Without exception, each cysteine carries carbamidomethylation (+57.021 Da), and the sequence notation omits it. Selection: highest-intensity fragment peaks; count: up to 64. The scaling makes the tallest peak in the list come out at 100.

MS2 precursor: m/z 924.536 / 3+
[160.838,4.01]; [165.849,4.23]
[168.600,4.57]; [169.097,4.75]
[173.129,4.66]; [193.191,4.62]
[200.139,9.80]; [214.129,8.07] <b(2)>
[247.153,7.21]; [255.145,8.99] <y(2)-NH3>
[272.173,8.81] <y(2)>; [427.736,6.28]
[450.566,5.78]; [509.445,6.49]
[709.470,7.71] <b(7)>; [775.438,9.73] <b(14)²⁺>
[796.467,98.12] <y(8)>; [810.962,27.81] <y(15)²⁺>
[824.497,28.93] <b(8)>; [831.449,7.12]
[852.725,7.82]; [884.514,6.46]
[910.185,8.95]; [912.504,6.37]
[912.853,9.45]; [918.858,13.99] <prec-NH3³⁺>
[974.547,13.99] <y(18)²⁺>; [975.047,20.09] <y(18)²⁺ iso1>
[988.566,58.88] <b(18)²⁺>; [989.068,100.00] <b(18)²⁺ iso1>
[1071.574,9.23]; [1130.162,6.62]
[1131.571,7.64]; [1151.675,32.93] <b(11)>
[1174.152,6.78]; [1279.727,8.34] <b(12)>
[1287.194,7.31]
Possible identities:
1. GRLVAIVDVIDQNRVLVDGPLTGVPR [0.90]
PTMs: none | Theoretical neutral mass: 2770.5817 Da | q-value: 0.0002 | Neutral mass: 2770.586 Da | Stretches of unproven order: G1-R2, L3-V7, V9-D11, N13-R14, V15-D18, G19-V24, P25-R26

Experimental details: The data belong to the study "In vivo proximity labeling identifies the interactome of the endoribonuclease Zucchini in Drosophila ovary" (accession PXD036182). The sample material stems from Drosophila melanogaster. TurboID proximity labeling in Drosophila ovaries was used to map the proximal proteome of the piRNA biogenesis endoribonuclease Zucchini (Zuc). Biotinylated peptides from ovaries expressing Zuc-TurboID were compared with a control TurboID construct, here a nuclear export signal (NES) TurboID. Sample conditions: material: ovary; extract: streptavidin-enriched biotinylated peptides. Digestion of the proteins employed trypsin. Fragmentation by HCD; spectra measured on Orbitrap Eclipse.